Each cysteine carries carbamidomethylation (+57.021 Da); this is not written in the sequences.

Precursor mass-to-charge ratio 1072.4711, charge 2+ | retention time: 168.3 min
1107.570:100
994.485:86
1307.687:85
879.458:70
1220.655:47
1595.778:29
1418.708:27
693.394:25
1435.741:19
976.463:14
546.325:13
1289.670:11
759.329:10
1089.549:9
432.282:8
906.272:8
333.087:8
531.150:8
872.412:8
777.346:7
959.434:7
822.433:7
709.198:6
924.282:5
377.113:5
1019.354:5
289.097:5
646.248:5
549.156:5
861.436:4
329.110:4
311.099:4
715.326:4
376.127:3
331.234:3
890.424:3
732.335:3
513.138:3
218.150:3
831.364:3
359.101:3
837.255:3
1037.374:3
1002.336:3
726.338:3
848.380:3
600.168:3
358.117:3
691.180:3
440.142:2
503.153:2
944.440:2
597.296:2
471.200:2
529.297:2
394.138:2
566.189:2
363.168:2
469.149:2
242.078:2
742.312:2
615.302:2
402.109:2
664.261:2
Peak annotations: 218.15 (y2), 331.23 (y3), 432.28 (y4), 546.33 (y5), 693.39 (y6), 822.43 (y7), 879.46 (y8), 994.49 (y9), 1107.57 (y10), 1220.66 (y11), 1307.69 (y12), 1435.74 (y13), 1595.78 (y14), 333.09 (b3), 709.20 (b6), 837.26 (b7), 924.28 (b8), 1037.37 (b9), 529.30 (y5-17), 1289.67 (y12-18), 1418.71 (y13-17), 402.11 (b4-18), 531.15 (b5-18), 691.18 (b6-18), 906.27 (b8-18), 1019.35 (b9-18), 289.10 (int CQ), 358.12 (int CQS-18), 359.10 (int CSE-18), 363.17 (int FNT), 376.13 (int CQS), 377.11 (int CSE)
Assignment: DGCSECQSLLDGEFNTLAK (99%)
Modifications: only the fixed ones; Theoretical neutral mass: 2142.9198 Da; Intensity explained: 83%; Bonds covered: 14 of 18; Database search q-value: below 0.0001; Neutral mass: 2142.928 Da

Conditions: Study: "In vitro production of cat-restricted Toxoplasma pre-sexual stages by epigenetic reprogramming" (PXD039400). Species listed for the study: Homo sapiens and Toxoplasma gondii RH. Recorded for this sample: strain: RH AP2XII-1 mAID / AP2XI-2 mAID; material: infected human foreskin fibroblast cells; genotype: AP2XII-1 and AP2XI-2 conditional double knockdown (auxin-inducible degron); treatment: indole-3-acetic acid (AP2 depletion); time: 48 h; medium: DMEM with 10% fetal bovine serum. Protein cleavage by trypsin. Instrument | Q Exactive HF.